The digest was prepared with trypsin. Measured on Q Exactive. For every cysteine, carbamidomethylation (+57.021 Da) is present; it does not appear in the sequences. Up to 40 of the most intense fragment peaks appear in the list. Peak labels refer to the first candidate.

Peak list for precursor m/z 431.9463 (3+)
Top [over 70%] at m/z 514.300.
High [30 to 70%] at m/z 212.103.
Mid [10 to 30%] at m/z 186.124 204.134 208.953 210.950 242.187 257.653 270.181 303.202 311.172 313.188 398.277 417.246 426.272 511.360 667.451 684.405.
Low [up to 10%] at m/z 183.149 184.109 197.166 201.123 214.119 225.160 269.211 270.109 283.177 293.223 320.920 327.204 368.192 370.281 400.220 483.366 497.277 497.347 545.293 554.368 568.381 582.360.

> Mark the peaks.
204.134 y_2 +GK, 303.202 y_3 +V, 417.246 y_4 +N, 514.300 y_5 +P, 257.653 y_5 2+, 684.405 y_7 +GL, 242.187 b_2 +LK, 398.277 b_4 +VG, 511.360 b_5 +I, 667.451 b_7 +VG, 186.124 y_2-H2O, 400.220 y_4-NH3, 497.277 y_5-NH3, 582.360 y_12-NH3 2+, 225.160 b_2-NH3, 370.281 a_4, 483.366 a_5, 426.272 precursor-NH3 3+, 184.109 internal-PN-CO, 212.103 internal-PN, 214.119 internal-NV, 270.181 internal-VGI, 311.172 internal-PNV, 327.204 internal-GIVG, 368.192 internal-PNVG

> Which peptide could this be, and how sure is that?
1. LKVGIVGLPNVGK | 0.99